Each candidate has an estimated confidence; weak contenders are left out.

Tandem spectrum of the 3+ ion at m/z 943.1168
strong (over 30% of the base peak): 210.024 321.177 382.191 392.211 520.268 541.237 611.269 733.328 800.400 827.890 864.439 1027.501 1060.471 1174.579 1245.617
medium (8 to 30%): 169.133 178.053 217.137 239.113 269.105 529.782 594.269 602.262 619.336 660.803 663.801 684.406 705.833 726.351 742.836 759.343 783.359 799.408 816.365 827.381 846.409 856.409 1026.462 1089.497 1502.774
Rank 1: IMHTEFSVDHQGTVAFYGTSVQASSK, 90%
Modifications: none
Calculated monoisotopic mass: 2826.3283 Da
Bond coverage: 12 of 25
Protein: Apolipoprotein B-100 (LOC106571178, A0A1S3M854)
Position in protein: 2332-2357
Observed mass: 2826.329 Da
Residues the ladder does not order: I1-H3, T4-F6, S7-D9, H10-Q11, G12-V14, G18-S20, S24-K26
Peaks accounted for:
| m/z | ion |
|---|---|
| 217.137 | a2 |
| 239.113 | int. HT |
| 269.105 | int. MH |
| 321.177 | y3 |
| 382.191 | b3 |
| 392.211 | y4 |
| 520.268 | y5 |
| 594.269 | b5-H2O |
| 619.336 | y6 |
| 733.328 | b13-H2O^2 |
| 759.343 | b6 |
| 783.359 | b14-NH3^2 |
| 827.381 | b15^2 |
| 827.890 | b15^2 M+1 |
| 864.439 | y9 |
| 1027.501 | y10 |
| 1060.471 | b9 |
| 1174.579 | y11 |
| 1245.617 | y12 |
| 1502.774 | y15 |

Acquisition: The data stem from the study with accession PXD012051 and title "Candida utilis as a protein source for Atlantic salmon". Species of origin: Salmo salar. Conditions of this sample: material: blood plasma. For digestion, trypsin was used. Spectra were acquired on Q Exactive.